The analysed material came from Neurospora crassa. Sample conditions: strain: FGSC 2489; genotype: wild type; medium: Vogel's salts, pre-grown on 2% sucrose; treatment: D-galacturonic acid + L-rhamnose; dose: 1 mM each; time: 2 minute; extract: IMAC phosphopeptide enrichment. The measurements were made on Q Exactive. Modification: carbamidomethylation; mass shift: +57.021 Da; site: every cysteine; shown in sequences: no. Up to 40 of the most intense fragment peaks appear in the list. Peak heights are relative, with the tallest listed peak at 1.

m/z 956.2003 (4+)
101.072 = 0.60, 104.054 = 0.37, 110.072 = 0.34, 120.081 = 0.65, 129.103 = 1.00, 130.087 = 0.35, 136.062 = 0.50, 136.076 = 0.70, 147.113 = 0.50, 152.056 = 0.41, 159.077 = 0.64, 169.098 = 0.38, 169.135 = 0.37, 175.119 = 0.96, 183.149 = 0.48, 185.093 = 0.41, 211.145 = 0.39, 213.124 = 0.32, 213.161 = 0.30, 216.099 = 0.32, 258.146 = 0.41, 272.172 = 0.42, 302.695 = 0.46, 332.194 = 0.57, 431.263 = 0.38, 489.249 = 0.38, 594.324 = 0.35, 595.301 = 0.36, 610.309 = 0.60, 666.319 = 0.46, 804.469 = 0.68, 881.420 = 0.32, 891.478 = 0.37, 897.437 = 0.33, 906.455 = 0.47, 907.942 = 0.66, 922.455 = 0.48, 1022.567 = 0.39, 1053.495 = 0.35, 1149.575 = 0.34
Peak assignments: none
Proposed peptide: no reliable match